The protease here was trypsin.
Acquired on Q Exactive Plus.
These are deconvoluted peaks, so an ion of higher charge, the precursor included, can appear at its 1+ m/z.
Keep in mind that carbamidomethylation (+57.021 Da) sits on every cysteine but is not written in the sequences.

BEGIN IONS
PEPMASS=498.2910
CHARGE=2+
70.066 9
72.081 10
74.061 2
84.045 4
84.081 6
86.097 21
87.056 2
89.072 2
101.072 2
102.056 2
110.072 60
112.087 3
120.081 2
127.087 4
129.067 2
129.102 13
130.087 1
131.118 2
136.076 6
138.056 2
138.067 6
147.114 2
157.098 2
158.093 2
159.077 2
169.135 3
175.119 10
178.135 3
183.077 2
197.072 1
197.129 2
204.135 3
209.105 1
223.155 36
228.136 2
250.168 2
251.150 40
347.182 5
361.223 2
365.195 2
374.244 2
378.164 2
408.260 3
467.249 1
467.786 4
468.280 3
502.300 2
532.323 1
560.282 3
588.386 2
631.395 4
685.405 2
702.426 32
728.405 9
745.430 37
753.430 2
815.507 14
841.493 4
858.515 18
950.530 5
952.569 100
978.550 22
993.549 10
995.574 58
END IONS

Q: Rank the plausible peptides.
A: HLNVK(carb)VSR
Estimated probability: 0.90

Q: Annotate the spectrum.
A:
  72.081 immonium V
  86.097 immonium L/I
  87.056 immonium N
  110.072 immonium H
  112.087 immonium R-NH3
  158.093 y1-NH3
  175.119 y1
  223.155 a2
  228.136 internal LN
  251.150 b2
  347.182 b3-H2O
  361.223 y3
  365.195 b3
  532.323 y4
  631.395 y5
  728.405 y6-NH3
  745.430 y6
  841.493 y7-NH3
  858.515 y7
  995.574 parent